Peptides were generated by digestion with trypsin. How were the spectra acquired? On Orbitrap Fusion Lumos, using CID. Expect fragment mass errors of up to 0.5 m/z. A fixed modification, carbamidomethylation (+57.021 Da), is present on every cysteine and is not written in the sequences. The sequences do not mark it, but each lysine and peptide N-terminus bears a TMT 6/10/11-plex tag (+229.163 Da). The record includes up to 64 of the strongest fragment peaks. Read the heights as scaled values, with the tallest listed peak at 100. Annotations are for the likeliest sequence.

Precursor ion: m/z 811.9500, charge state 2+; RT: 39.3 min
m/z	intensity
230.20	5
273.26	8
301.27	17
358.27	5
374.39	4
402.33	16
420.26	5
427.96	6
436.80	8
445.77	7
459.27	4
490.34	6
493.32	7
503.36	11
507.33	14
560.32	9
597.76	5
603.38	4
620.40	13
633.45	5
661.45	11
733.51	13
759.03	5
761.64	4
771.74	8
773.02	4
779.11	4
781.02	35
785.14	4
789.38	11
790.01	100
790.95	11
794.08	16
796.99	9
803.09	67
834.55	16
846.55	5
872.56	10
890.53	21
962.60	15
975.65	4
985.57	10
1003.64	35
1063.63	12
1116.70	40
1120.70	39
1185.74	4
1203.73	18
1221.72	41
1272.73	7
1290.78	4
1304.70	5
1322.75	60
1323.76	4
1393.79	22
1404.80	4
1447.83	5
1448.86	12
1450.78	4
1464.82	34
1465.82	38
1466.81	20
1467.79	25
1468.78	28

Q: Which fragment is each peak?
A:
ion	m/z
y4+	420.26
y5+	507.33
y6+	620.40
y7+	733.51
y8+	834.55
y9+	962.60
y10+	1063.63
y11+	1120.70
y12+	1221.72
y13+	1322.75
b1+	301.27
b2+	402.33
b3+	503.36
b4+	560.32
b5+	661.45
b6+	789.38
b7+	890.53
b8+	1003.64
b9+	1116.70
b10+	1203.73
b11+	1290.78
b13+	1448.86
y5-NH3+	490.34
y6-NH3+	603.38
y7-H2O++	358.27
y13-H2O+	1304.70
b7-H2O+	872.56
b8-H2O+	985.57
b10-H2O+	1185.74
b11-H2O+	1272.73
a1+	273.26
a2+	374.39
a5+	633.45
a6+	761.64
a8+	975.65
parent-H2O++	803.09
y13+ 13C	1323.76

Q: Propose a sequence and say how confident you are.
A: ATTGTQTLLSSGTR (99%)

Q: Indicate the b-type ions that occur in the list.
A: b1, b2, b3, b4, b5, b6, b7, b8, b9, b10, b11 and b13.

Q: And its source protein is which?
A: SURP and G-patch domain-containing protein 2 (SUGP2, Q8IX01), residues 696 to 709.

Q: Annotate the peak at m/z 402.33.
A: Identity of m/z 402.33: b2+ - the first 2 residues (AT), charge 1+.

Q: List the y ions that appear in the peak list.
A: y4, y5, y6, y7, y8, y9, y10, y11, y12 and y13.